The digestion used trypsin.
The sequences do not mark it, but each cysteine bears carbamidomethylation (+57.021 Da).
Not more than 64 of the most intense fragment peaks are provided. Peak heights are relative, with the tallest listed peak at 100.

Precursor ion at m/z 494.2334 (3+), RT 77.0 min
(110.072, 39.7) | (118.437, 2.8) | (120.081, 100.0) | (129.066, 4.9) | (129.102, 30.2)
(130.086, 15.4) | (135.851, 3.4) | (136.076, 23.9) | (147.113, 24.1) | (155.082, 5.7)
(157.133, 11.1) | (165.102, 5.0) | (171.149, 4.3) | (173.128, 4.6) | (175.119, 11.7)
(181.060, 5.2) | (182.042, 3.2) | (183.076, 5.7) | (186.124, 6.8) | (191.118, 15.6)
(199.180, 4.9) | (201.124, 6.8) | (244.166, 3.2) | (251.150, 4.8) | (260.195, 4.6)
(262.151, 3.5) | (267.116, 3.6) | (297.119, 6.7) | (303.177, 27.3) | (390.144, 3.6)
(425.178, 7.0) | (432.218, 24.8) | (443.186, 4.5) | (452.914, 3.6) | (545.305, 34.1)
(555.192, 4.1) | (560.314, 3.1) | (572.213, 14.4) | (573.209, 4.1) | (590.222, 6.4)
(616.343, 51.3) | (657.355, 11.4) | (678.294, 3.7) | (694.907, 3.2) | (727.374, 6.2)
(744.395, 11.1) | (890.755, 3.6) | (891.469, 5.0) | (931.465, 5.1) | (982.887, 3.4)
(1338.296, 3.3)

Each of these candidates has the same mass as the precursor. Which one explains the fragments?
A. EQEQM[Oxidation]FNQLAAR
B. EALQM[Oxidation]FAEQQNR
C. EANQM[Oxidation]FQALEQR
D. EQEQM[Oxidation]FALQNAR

Option C. Series b and y, matched ions: 1 for A, 1 for B, 9 for C and 1 for D.

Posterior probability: 0.99
Interpreted peaks: imm(F) 120.081, y1 175.119, b2-H2O 183.076, b3-H2O 297.119, y2 303.177, int. NQM[Oxidation] 390.144, b4-H2O 425.178, y3 432.218, b4 443.186, y4 545.305, b5-H2O 572.213, b5 590.222, y5 616.343, y6-NH3 727.374, y6 744.395, y7 891.469